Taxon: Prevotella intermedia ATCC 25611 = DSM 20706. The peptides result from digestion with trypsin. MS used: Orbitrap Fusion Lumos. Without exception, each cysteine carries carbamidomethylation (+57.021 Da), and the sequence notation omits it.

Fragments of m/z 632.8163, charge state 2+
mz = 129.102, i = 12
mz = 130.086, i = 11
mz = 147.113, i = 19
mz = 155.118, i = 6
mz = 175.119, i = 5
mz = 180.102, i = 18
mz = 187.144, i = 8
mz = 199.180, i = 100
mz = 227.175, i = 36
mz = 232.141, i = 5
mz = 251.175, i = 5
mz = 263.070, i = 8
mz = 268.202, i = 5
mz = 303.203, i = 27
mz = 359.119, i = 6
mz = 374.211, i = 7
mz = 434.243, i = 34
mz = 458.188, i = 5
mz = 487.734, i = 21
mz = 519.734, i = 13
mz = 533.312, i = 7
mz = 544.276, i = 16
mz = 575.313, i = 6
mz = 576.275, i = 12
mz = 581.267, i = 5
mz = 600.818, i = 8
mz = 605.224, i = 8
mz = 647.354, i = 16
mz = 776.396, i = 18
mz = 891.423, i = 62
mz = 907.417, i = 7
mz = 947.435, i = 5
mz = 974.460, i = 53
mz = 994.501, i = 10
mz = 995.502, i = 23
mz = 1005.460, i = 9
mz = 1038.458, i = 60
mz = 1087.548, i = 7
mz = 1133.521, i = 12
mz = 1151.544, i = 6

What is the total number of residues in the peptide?
Its length is 11 residues.

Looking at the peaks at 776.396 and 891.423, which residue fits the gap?
A residue mass of 115.027, that of aspartate (D), matches the observed gap of 115.027.

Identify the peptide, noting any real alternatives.
LLM[Oxidation]DENVMGVK
Reliability: 99%
Other contenders: none

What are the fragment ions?
129.102 y1-H2O
130.086 y1-NH3
147.113 y1
199.180 a2
227.175 b2
263.070 int. M[Oxidation]D
303.203 y3
359.119 int. DEN
374.211 b3
434.243 y4
458.188 int. DENV
487.734 y9-CH4SO^2+
519.734 y9^2+
533.312 y5
544.276 y10-CH4SO^2+
576.275 y10^2+
600.818 precursor-CH4SO^2+
647.354 y6
776.396 y7
891.423 y8
974.460 y9-CH4SO
1038.458 y9
1087.548 y10-CH4SO
1151.544 y10

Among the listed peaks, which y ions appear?
y1, y3, y4, y5, y6, y7, y8, y9 and y10.

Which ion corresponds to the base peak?
Assignment for m/z 199.180: a2, i.e. the first 2 residues (LL), charge 1+, minus CO.